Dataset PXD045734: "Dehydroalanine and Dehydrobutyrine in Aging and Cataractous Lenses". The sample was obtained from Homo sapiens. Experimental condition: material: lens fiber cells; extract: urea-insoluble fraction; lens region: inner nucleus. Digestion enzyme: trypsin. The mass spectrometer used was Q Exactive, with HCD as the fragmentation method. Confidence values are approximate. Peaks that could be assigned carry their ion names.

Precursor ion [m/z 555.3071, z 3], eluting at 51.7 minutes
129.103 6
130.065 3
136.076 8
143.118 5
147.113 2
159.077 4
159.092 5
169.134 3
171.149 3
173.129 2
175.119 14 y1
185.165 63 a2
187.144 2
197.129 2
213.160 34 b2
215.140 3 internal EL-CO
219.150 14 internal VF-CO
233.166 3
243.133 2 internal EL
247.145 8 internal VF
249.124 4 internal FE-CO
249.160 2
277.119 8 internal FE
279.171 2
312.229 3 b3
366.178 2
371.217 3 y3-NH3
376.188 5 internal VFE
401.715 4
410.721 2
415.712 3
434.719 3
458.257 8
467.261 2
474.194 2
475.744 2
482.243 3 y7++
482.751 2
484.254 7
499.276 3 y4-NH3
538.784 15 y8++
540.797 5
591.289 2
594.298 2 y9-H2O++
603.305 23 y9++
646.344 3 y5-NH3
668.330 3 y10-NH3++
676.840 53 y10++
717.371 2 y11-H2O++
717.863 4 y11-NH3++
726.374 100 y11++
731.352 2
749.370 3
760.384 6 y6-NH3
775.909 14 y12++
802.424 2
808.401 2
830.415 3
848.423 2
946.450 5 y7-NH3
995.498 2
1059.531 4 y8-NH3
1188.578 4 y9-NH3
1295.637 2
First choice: LVVFELE(cam)NFQGRR
Assignment confidence: 75%
Precursor neutral mass: 1662.899 Da